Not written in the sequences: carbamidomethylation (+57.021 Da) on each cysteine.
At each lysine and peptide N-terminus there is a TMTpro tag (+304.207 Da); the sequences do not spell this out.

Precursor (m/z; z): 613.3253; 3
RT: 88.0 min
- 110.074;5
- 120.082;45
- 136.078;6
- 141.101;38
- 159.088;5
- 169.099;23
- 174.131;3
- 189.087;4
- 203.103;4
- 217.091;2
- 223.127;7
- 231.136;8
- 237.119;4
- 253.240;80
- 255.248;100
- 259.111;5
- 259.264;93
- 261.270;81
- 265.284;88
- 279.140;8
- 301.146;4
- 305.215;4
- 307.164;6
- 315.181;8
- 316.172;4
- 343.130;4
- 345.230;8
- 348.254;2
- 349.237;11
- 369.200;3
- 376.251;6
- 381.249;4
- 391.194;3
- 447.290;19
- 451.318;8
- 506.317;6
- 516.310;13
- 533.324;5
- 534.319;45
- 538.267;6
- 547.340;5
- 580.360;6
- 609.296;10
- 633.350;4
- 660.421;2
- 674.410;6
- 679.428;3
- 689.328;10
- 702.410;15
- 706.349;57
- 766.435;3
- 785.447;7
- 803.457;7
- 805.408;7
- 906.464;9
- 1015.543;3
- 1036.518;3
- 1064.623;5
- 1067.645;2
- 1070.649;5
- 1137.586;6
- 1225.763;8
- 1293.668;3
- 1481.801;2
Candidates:
- AASPATETVPAFSER, very high, 99%
Chemical formula: C74[13C]7H129N19[15N]2O27
Monoisotopic mass: 1836.9542 Da
Error: -0.1 ppm
Backbone bonds with an ion: 11 of 14
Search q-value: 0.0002
Residues the ladder does not order: P4-A5, S13-R15
Fragment ions: 120.082: immonium F; 305.215: cleaved tag; 348.254: a1; 376.251: b1; 391.194: y3; 447.290: b2; 506.317: a3; 516.310: b3-H2O; 534.319: b3; 538.267: y4; 609.296: y5; 674.410: a5; 689.328: y6-NH3; 702.410: b5; 706.349: y6; 785.447: b6-H2O; 803.457: b6; 805.408: y7; 906.464: y8; 1015.543: b8-H2O

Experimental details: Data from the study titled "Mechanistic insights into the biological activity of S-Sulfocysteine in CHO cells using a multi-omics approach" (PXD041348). Sample species: Cricetulus griseus. The sample: run type: fraction series; strain: CHO-K1 GS; material: cells; extract: tryptic peptides, high pH reversed-phase fraction; fraction: fraction 2. Digestion enzyme: trypsin. Acquisition instrument: timsTOF Pro.